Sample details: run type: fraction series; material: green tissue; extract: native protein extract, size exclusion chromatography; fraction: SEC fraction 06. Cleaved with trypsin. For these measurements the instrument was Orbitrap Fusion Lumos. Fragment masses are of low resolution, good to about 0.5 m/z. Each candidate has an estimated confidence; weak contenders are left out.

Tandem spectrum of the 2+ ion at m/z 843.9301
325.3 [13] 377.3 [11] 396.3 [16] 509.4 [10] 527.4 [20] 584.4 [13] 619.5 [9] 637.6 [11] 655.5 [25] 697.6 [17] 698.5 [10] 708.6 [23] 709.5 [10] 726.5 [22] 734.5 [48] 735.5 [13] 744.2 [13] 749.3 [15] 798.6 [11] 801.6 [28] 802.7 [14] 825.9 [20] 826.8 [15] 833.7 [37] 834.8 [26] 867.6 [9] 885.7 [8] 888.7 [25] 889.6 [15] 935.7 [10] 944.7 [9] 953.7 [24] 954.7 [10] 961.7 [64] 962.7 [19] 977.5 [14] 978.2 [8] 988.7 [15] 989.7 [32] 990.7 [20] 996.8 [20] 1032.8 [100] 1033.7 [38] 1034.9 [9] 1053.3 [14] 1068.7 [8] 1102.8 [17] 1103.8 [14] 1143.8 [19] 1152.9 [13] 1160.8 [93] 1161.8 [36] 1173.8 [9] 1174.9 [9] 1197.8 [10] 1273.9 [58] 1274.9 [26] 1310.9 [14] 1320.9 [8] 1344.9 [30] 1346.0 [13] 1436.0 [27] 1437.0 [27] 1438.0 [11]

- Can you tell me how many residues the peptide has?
  16 residues long.

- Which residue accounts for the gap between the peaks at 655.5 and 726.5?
  It works out to 71.0, which fits alanine (A) (residue mass 71.0).

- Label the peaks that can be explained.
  {"y3 +TEK": 377.3, "y5 +EL": 619.5, "y6 +D": 734.5, "y7 +V": 833.7, "y8 +Q": 961.7, "y9 +A": 1032.8, "y10 +Q": 1160.8, "y11 +L": 1273.9, "y12 +A": 1344.9, "y14^2 +AA": 744.2, "b6": 527.4, "b7 +Q": 655.5, "b8 +A": 726.5, "b10 +QV": 953.7, "b11 +D": 1068.7, "b12 +E": 1197.8, "b13 +L": 1310.9, "y8-NH3": 944.7, "y10-NH3": 1143.8, "b4-H2O": 325.3, "b6-H2O": 509.4, "b10-H2O": 935.7, "b7-H2O or y11^2": 637.6, "b8-H2O or y13^2": 708.6, "y6 M+1": 735.5, "y7 M+1": 834.8, "b10 M+1": 954.7, "y8 M+1": 962.7, "y9 M+1": 1033.7, "y10 M+1": 1161.8, "y11 M+1": 1274.9, "y12 M+1": 1346.0}

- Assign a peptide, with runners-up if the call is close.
  1. EAAAALQAQVDELTEK	very strong

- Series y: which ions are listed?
  y3, y5, y6, y7, y8, y9, y10, y11, y12 and y14.

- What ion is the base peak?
  For m/z 1032.8, the assignment is y9: the last 9 residues (AQVDELTEK), charge 1+.